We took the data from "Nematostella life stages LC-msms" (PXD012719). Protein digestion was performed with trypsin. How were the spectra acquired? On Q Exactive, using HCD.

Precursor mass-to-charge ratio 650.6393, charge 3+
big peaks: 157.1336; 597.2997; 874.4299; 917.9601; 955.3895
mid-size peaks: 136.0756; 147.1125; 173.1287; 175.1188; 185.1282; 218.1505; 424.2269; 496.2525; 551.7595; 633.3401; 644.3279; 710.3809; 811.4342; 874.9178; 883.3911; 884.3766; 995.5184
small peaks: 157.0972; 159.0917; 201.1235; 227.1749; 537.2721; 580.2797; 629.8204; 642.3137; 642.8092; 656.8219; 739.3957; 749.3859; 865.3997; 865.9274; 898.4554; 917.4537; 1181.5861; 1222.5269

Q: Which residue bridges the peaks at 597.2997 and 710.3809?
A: Here the gap is 113.0812, a match for leucine or isoleucine (L/I) with its residue mass of 113.0841.

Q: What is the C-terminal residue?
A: R, that is, arginine.

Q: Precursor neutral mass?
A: Using (m/z − 1.00728) × 3, the mass is 1948.896 Da.

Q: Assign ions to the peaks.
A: 136.08 is immonium Y, 157.13 is a2, 175.12 is y1, 185.13 is b2, 496.25 is y4, 580.28 is y5-NH3, 597.30 is y5, 710.38 is y6, 811.43 is y7, 883.39 is y16^2+, 898.46 is y8, 955.39 is b9, 995.52 is y9, 1181.59 is y11, 1222.53 is b12-H2O

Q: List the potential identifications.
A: AIEC(+57.02)ASHDAPSTITASYR
Probability correct: 0.99